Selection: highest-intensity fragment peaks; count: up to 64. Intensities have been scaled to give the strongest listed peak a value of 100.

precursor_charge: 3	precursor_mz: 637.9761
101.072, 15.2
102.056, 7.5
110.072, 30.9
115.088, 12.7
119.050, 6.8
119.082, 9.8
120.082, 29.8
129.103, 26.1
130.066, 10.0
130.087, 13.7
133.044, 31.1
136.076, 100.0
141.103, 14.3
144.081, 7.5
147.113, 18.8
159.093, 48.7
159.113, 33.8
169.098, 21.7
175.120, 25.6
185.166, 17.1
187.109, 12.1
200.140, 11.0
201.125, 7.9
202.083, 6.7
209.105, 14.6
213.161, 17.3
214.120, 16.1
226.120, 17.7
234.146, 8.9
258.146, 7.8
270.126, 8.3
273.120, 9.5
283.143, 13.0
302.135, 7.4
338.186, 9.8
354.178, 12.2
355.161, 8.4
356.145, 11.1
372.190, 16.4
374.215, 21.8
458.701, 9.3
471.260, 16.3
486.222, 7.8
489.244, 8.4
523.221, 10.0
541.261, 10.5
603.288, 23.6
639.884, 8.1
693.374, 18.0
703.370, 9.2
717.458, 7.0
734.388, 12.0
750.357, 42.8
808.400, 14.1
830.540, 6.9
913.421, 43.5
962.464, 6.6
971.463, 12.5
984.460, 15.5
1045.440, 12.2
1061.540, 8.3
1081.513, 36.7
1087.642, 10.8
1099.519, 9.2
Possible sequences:
#1 VNSAVVTC[Carbamidomethyl]PAYFNDAQR (99%)
Mods: carbamidomethylation on C8 | Theoretical neutral mass: 1910.8945 Da | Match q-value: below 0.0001 | Observed mass: 1910.906 Da | Order not fixed by the main ion series: V1-N2, S3-A4, V6-C8, A15-Q16
Matched peaks:
- 175.120: y(1)
- 374.215: y(3)
- 489.244: y(4)
- 603.288: y(5)
- 750.357: y(6)
- 913.421: y(7)
- 984.460: y(8)
- 1081.513: y(9)
- 541.261: y(9)++
- 214.120: b(2)
- 372.190: b(4)
- 471.260: b(5)
- 283.143: b(3)-H2O
- 354.178: b(4)-H2O
- 355.161: b(4)-NH3
- 141.103: int. PA-CO
- 169.098: int. PA
- 201.125: int. VT
- 202.083: int. NS
- 258.146: int. SAV
- 273.120: int. NSA
- 101.072: immonium Q
- 120.082: immonium F
- 133.044: immonium C(cam)
- 136.076: immonium Y
Probable second peptide in the scan: SVDAALLSEIKK (2+), giving y(1) 147.113, b(2) 187.109, b(3) 302.135, y(6) 717.458, y(7) 830.540, y(10) 1087.642

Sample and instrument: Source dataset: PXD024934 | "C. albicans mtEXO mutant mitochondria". The analysed material came from Candida albicans. Conditions of this sample: material: isolated mitochondria; extract: FASP trypsin digest. The proteins underwent trypsin digestion. Which instrument and fragmentation? LTQ Orbitrap Elite and HCD.